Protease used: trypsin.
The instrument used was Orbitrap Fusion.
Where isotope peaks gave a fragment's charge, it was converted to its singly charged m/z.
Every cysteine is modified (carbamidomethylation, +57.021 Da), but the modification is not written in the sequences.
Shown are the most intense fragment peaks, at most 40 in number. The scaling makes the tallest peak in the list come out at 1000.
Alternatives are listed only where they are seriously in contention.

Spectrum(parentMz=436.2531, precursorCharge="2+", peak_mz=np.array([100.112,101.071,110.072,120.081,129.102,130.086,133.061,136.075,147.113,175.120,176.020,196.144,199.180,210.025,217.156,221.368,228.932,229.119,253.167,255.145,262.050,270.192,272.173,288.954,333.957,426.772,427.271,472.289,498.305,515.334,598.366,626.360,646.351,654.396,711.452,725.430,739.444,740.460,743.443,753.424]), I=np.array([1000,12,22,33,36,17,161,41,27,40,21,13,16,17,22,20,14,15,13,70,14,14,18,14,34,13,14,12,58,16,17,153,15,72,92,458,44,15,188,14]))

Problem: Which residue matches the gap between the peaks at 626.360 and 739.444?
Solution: Gap 113.084: leucine or isoleucine (L/I), residue mass 113.084.

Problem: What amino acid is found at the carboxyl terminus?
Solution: N (asparagine).

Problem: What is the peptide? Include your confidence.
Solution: IRVEQLN (0.95)

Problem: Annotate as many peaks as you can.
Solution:
101.071  immonium Q
133.061  y1
229.119  y2-NH3
253.167  b2-NH3
270.192  b2
498.305  b4
598.366  a5
626.360  b5
711.452  a6
739.444  b6

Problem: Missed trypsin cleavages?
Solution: The count is 1, after R2.